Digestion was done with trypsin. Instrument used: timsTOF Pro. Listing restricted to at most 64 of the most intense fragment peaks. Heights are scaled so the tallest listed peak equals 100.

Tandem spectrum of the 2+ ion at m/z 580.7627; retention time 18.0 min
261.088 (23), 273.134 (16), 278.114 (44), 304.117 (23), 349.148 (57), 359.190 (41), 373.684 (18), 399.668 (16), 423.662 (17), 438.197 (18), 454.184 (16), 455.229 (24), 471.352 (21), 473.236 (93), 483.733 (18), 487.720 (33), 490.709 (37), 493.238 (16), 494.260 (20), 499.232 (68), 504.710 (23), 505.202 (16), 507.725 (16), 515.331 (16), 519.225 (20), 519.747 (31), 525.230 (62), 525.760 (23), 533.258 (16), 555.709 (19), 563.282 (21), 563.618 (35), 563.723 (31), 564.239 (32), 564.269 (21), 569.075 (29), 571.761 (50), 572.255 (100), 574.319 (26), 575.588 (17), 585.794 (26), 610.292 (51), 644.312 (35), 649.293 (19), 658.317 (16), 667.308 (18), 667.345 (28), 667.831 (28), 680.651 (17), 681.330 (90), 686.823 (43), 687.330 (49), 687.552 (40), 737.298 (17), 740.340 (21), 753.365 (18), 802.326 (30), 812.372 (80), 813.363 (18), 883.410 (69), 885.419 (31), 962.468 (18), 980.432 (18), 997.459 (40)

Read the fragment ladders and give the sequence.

The neutral mass of the precursor (m/z 580.7627, 2+) is 1159.511 Da.

The y ions, taken from the C-terminus, build up from water plus a proton (19.018):
y? 359.190: +340.172 = an unassigned stretch
y? 473.236: +114.046 = N
y? 610.292: +137.056 = H
y? 681.330: +71.038 = A
y? 812.372: +131.042 = M
y? 883.410: +71.038 = A
y? 997.459: +114.049 = N
End of the y ladder to MH+: 163.06 = Y

b-ion series, N-terminus onward, starting at 1.007 (a proton):
b2 278.114: +277.107 = a gap (could be N + Y, in either order)
b3 349.148: +71.034 = A
b? 802.326: +453.178 = an unassigned stretch
The whole peptide (MH+ - H2O) lies 340.18 above the last b ion, matching an unassigned stretch

The steps fix YNAMAHN<gap 340.172>, where a mass stands for residues that they leave open.

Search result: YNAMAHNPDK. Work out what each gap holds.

PDK weighs 340.175, for the gap of 340.172.
Total: 1159.508 Da calculated, 1159.511 Da from the precursor.

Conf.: confident
Fragment matches: 261.09 is b2-NH3+, 278.11 is b2+, 349.15 is b3+, 359.19 is y3+, 454.18 is MAHN internal, 455.23 is y4-H2O+, 473.24 is y4+, 490.71 is y9-NH3++, 499.23 is y9++, 571.76 is p-H2O++, 572.26 is p-NH3++, 610.29 is y5+, 681.33 is y6+, 802.33 is b7+, 812.37 is y7+, 883.41 is y8+, 980.43 is y9-NH3+, 997.46 is y9+